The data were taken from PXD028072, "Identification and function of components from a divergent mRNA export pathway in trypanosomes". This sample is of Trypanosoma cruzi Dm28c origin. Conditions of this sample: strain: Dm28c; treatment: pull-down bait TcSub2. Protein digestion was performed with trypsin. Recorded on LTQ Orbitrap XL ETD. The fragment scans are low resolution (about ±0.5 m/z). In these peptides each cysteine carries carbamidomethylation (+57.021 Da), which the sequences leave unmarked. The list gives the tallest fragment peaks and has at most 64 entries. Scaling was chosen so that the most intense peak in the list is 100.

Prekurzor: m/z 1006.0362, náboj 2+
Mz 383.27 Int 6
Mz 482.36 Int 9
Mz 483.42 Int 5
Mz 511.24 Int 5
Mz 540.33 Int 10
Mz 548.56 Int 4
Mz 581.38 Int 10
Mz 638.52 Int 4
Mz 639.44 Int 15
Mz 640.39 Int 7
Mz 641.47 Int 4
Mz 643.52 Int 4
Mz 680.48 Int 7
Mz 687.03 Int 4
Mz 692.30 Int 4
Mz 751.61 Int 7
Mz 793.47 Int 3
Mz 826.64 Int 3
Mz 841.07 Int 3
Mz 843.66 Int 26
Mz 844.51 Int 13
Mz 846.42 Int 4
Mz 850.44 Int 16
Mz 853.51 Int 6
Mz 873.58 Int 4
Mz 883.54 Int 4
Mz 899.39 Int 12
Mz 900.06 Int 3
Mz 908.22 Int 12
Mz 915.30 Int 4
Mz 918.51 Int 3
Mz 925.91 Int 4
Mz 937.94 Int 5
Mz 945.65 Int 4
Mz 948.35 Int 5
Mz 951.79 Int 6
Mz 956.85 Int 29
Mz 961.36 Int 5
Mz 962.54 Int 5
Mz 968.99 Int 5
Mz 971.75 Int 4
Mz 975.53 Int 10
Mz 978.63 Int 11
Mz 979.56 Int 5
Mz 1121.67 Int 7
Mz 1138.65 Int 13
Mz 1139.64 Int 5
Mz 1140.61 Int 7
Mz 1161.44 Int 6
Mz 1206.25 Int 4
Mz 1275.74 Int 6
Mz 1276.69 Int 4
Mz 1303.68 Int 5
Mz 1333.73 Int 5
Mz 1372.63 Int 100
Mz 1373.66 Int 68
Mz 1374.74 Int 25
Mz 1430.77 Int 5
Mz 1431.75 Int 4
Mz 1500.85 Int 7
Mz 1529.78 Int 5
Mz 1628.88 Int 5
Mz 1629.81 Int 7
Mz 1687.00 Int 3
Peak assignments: 482.36 y4 | 581.38 y5 +V | 680.48 y6 +V | 793.47 y7 +I | 850.44 y8 +G | 978.63 y9 +Q | 1138.65 y10 +C | 1275.74 y11 +H | 638.52 y11++ | 1372.63 y12 +P | 687.03 y12++ | 1500.85 y13 +K | 843.66 y15++ +GQ | 908.22 y16++ +E | 956.85 y17++ +P | 511.24 b5 | 639.44 b6 +K | 873.58 b8 +PH | 1161.44 b10 +CQ | 1430.77 b13 +GIV | 1529.78 b14 +V | 1121.67 y10-NH3 | 1303.68 a12 | 640.39 b6 13C | 979.56 y9 13C | 1139.64 y10 13C | 1276.69 y11 13C | 1373.66 y12 13C | 1431.75 b13 13C
Possible identities:
  VPEGQKPHCQGIVVVHAR	0.99
Formula: C87H143N29O24S; Calculated mass: 2010.0581 Da; Mass error: -0.1 ppm; Backbone bonds with an ion: 13 of 17; Source protein: RNA helicase (TCDM_04204, V5B1V6); Protein's organism: Trypanosoma cruzi